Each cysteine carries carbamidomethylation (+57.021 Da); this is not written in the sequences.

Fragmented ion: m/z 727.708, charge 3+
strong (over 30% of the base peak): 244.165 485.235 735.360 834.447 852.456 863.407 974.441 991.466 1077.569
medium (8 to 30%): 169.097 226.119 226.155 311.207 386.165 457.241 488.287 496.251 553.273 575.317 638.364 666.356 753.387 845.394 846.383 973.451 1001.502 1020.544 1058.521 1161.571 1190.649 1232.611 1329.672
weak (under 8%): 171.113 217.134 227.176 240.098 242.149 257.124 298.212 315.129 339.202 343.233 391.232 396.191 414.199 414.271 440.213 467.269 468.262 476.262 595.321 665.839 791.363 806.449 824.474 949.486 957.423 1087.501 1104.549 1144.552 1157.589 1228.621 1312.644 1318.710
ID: TGTVHGISVPAGLQQCSPFPK
ID confidence: 99%
Calculated mass: 2180.1048 Da | Intensity explained: 73% | Source protein: Phosphoribosylaminoimidazole-succinocarboxamide synthase (SMACR_02892, A0A8S8ZIL8) | Species: Sordaria macrospora | Measured neutral mass: 2180.102 Da | Order not shown by the fragments: T1-H5, Q15-C16, P20-K21
Ion assignments: y(2) = 244.165, y(3) = 391.232, y(4) = 488.287, y(5) = 575.317, y(7) = 863.407, y(8) = 991.466, y(9) = 1104.549, y(10) = 1161.571, y(11) = 1232.611, y(12) = 1329.672, b(5) = 496.251, b(6) = 553.273, b(7) = 666.356, b(8) = 753.387, b(9) = 852.456, b(11) = 1020.544, b(12) = 1077.569, b(13) = 1190.649, b(14) = 1318.710, y(2)-H2O = 226.155, y(7)-H2O = 845.394, y(7)-NH3 = 846.383, y(8)-H2O = 973.451, y(8)-NH3 = 974.441, y(10)-NH3 = 1144.552, y(12)-NH3 = 1312.644, b(9)-H2O = 834.447, a(7) = 638.364, internal PA = 169.097, internal GI = 171.113, internal PAG = 226.119, internal LQ = 242.149, internal QQ = 257.124, internal PAGL = 339.202, internal PAGLQQ = 595.321

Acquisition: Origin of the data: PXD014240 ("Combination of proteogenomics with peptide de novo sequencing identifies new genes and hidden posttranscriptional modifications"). The analysed material came from Sordaria macrospora. Experimental condition: strain: R19027 (wild type); genotype: wild type; genome: PRJNA391581; material: mycelium; time: 7 days; medium: BMM liquid medium; method: trypsin digestion, pH 8. The proteins were cleaved with trypsin.